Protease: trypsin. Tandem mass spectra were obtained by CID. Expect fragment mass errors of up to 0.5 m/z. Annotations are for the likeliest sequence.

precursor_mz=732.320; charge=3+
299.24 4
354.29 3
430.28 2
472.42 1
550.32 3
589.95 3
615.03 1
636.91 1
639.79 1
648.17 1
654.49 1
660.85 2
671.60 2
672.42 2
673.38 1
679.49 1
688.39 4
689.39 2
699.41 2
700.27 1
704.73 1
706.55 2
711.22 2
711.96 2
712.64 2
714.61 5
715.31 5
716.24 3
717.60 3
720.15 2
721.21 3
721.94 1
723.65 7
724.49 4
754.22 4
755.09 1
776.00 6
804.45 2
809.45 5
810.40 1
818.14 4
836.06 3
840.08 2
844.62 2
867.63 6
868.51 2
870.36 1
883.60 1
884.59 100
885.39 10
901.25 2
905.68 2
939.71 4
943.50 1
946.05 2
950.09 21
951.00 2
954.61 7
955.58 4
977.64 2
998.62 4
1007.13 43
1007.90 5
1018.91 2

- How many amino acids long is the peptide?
  A total of 19 residues.

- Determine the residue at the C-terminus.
  Arginine, R.

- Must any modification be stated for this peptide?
  Yes, modified as follows: propionamide on C4.

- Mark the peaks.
  550.32 y10²⁺
688.39 y12²⁺
818.14 y14²⁺
867.63 y15²⁺
954.61 y16²⁺

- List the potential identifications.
  TGEC(+71.04)VQMFEGHDSDINSVR
Chance of being right: 90%

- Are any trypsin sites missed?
  Count: 0.

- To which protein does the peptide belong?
  Guanine nucleotide-binding protein subunit beta-5 (CGI_10024781, K1RF07), residues 229 to 247; the same sequence is also encoded elsewhere (other genes: 1).

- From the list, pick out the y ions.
  y10, y12, y14, y15 and y16.